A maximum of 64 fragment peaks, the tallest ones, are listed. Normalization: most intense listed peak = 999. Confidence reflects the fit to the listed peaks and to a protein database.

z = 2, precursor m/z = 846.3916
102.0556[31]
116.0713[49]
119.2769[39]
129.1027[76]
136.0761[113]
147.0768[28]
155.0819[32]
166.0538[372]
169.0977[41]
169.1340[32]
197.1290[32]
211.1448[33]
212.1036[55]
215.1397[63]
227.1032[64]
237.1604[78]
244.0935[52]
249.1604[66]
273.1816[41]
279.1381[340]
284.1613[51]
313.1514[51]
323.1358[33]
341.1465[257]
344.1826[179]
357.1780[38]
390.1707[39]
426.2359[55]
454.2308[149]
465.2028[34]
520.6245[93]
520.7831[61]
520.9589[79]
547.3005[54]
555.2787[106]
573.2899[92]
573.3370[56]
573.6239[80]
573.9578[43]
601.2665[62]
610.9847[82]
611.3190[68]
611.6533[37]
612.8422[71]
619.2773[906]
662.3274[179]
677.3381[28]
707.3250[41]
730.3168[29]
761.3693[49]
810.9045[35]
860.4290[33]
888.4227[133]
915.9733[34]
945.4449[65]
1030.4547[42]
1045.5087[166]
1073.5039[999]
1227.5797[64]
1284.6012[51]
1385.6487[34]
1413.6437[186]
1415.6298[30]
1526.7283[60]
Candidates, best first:
1. YLNRDPEGQPGGELM[Oxidation] (99%)
Molecular formula: C71H110N20O26S
Precursor error: +3.9 ppm
Intensity explained: 77%
Backbone bonds with an ion: 10 of 14
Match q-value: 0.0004
Observed mass: 1690.769 Da
Fragment annotation:
102.0556[31] immonium E
116.0713[49] ?
119.2769[39] ?
129.1027[76] ?
136.0761[113] immonium Y
147.0768[28] ?
155.0819[32] int(PG)
166.0538[372] y1
169.0977[41] ?
169.1340[32] ?
197.1290[32] ?
211.1448[33] ?
212.1036[55] int(PGG)
215.1397[63] y2-CH4SO
227.1032[64] int(PE)
237.1604[78] ?
244.0935[52] int(GGE)
249.1604[66] a2
273.1816[41] ?
279.1381[340] y2
284.1613[51] ?
313.1514[51] ?
323.1358[33] ?
341.1465[257] int(PGGE)
344.1826[179] y3-CH4SO
357.1780[38] int(GGEL)
390.1707[39] y3-H2O
426.2359[55] ?
454.2308[149] int(PGGEL)
465.2028[34] y4
520.6245[93] ?
520.7831[61] ?
520.9589[79] ?
547.3005[54] b4
555.2787[106] y6-CH4SO
573.2899[92] ?
573.3370[56] ?
573.6239[80] ?
573.9578[43] ?
601.2665[62] y6-H2O
610.9847[82] ?
611.3190[68] ?
611.6533[37] ?
612.8422[71] ?
619.2773[906] y6
662.3274[179] b5
677.3381[28] ?
707.3250[41] b13++
730.3168[29] y7-NH3
761.3693[49] ?
810.9045[35] ?
860.4290[33] a7
888.4227[133] b7
915.9733[34] ?
945.4449[65] b8
1030.4547[42] y10
1045.5087[166] a9
1073.5039[999] b9
1227.5797[64] b11
1284.6012[51] b12
1385.6487[34] a13
1413.6437[186] b13
1415.6298[30] y13
1526.7283[60] b14

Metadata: Derived from Mus musculus. Conditions of this sample: material: brain; strain: C57BL/KS; genotype: Lepr db/+; health: lean control; time: age 15 weeks. Proteolytic digestion was not part of the sample preparation. Precursor fragmentation: HCD.